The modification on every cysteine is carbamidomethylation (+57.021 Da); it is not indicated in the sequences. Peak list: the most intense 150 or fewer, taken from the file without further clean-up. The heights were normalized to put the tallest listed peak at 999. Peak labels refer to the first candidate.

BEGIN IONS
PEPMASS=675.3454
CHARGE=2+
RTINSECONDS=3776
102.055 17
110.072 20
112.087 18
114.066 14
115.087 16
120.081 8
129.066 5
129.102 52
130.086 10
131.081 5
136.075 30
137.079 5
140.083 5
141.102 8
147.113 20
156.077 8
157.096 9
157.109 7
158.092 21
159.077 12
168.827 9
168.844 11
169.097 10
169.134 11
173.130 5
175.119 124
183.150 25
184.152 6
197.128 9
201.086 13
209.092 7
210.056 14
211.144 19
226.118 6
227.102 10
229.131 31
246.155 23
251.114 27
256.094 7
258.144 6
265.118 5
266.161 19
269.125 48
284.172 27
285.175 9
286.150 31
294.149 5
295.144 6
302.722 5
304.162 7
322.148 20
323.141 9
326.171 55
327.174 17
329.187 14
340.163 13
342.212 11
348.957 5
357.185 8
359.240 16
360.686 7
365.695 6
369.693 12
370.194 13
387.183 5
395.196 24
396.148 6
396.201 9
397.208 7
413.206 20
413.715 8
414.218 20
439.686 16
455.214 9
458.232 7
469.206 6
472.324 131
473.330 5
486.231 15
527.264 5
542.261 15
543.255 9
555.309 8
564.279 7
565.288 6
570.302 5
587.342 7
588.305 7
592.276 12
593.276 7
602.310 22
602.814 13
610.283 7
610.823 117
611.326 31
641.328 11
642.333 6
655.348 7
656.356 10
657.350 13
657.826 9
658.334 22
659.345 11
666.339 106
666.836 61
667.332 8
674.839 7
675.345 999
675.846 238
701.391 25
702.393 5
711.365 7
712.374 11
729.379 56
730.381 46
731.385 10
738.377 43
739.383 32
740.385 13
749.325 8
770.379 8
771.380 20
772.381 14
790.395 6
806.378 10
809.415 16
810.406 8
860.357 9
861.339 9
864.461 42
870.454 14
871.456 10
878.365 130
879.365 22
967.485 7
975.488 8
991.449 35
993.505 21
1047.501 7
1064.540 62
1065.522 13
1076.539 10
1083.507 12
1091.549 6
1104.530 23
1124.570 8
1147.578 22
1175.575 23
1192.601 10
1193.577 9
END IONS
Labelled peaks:
mz,ion
102.055,a(1)+
112.087,imm R-NH3
136.075,imm Y
137.079,imm Y M+1
157.109,y(1)-H2O+
158.092,y(1)-NH3+
175.119,y(1)+
201.086,int AE
229.131,y(2)-NH3+
246.155,y(2)+
269.125,b(2)-NH3+
286.150,b(2)+
340.163,b(3)-NH3+
342.212,y(3)-NH3+
357.185,b(3)+
359.240,y(3)+
439.686,b(7)++
469.206,b(4)-NH3+
472.324,y(4)+
473.330,y(4)+ M+1
486.231,b(4)+
587.342,y(5)+
602.310,y(10)-NH3++
602.814,y(10)-NH3++ M+1
610.823,y(10)++
611.326,y(10)++ M+1
666.339,precursor-H2O++
666.836,precursor-H2O++ M+1
675.345,precursor++
675.846,precursor++ M+1
701.391,y(6)+
702.393,y(6)+ M+1
860.357,b(7)-H2O+
861.339,b(7)-NH3+
864.461,y(7)+
878.365,b(7)+
879.365,b(7)+ M+1
975.488,y(8)-H2O+
991.449,b(8)+
993.505,y(8)+
1047.501,y(9)-NH3+
1064.540,y(9)+
1076.539,a(9)+
1104.530,b(9)+
1147.578,a(10)+
1175.575,b(10)+
Rank 1: ERAEYNDLLAR
Probability correct: 99%
Modifications: none; Elemental formula: C57H92N18O20; Monoisotopic mass: 1348.6735 Da; Intensity explained: 67%; Bonds covered: 10 of 10
Apparently also in the isolation window: KEETVAAPLDSAAPVEEHK (3+), giving y(1)+ 147.113, b(2)+ 258.144, y(2)+ 284.172, y(4)+ 542.261, y(5)+ 641.328, b(7)+ 729.379, y(6)+ 738.377, y(7)+ 809.415, y(9)+ 967.485

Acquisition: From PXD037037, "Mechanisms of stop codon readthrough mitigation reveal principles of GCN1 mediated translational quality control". The study covers Caenorhabditis elegans and Homo sapiens. The proteins underwent trypsin digestion. Spectra were acquired by HCD fragmentation; the instrument was Q Exactive HF.